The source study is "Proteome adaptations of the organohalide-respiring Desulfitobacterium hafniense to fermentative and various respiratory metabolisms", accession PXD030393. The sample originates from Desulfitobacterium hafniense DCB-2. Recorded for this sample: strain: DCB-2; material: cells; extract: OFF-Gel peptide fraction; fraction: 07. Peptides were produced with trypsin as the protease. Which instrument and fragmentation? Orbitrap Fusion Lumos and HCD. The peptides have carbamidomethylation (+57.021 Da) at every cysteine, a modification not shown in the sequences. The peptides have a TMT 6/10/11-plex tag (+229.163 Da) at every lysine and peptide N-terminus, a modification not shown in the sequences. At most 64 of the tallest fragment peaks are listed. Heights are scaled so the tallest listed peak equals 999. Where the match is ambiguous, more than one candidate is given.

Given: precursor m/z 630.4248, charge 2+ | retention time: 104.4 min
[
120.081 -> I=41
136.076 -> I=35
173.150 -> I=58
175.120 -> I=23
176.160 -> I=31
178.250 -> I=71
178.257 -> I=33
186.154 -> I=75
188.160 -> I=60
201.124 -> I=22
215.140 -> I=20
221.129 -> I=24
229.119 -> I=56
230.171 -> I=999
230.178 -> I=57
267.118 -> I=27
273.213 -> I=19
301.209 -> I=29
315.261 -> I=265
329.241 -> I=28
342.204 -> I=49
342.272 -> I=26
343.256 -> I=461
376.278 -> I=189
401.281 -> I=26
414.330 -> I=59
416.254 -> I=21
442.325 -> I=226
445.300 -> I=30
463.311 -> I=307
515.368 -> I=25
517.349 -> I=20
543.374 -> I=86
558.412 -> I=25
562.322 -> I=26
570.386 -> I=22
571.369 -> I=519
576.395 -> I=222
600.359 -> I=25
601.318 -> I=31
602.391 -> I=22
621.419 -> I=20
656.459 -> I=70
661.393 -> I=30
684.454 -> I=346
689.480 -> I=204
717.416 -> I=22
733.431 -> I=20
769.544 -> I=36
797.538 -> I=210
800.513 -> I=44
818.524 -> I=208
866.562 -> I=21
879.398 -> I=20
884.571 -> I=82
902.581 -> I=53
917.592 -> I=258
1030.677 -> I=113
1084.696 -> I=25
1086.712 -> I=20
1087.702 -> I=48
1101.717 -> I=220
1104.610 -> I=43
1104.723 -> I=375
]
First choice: LVELLSK
Estimated confidence: very high
Close rivals: none found
Mods: only the fixed ones
Molecular formula: C53[13C]8H108N10[15N]2O15
Theoretical neutral mass: 1258.8266 Da
Mass error: +6.7 ppm
Explained intensity: 73%
Backbone bonds with an ion: 6 of 6
From protein: Chromosome segregation ATPase-like protein (Dhaf_2035, B8FRF7)
Protein positions: 1167-1173
Explained peaks: 201.124 -> int. LS; 229.119 -> int. VE; 230.171 -> whole tag; 315.261 -> a1; 342.204 -> int. VEL; 343.256 -> b1; 376.278 -> y1; 414.330 -> a2; 442.325 -> b2; 445.300 -> y2-H2O; 463.311 -> y2; 543.374 -> a3; 571.369 -> b3; 576.395 -> y3; 621.419 -> precursor-H2O^2+; 656.459 -> a4; 684.454 -> b4; 689.480 -> y4; 769.544 -> a5; 797.538 -> b5; 800.513 -> y5-H2O; 818.524 -> y5; 866.562 -> b6-H2O; 884.571 -> b6; 917.592 -> y6